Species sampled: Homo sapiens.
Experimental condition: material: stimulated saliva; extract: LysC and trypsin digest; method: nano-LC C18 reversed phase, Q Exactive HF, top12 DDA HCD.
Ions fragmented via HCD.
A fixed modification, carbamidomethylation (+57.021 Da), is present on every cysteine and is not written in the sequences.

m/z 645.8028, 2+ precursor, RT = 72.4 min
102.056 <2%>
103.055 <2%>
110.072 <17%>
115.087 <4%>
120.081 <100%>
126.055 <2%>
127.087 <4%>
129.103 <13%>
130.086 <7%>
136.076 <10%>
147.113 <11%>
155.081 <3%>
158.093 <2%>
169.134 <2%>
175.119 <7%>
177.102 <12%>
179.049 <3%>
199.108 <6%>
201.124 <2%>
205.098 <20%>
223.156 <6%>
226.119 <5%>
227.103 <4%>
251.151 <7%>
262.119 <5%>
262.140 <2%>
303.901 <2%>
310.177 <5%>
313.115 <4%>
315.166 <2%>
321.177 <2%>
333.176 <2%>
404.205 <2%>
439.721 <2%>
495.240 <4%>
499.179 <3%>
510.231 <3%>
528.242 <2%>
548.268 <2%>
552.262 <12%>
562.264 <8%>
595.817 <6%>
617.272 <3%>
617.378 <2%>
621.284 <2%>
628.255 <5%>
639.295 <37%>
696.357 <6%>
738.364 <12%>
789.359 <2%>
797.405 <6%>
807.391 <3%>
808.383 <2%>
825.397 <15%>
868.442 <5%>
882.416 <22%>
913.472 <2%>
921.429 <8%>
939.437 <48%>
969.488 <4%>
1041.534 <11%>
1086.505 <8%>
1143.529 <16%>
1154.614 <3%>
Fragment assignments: y1 147.113; y3 321.177; y5 495.240; y6 552.262; y7 639.295; y8 738.364; y9 825.397; y10 882.416; y11 939.437; y12 1086.505; y13 1143.529; b2 205.098; y1-H2O 129.103; y1-NH3 130.086; y7-H2O 621.284; y9-H2O 807.391; y11-H2O 921.429; a2 177.102; int GFG 262.119; immonium F 120.081
Leading candidate: FGFGGSVSGSSSSK, 99%
Mods: none
Formula: C55H83N15O21
Precursor error: +1.7 ppm
Cleavages seen: 11 of 13
Measured neutral mass: 1289.591 Da
Order not fixed by the main ion series: none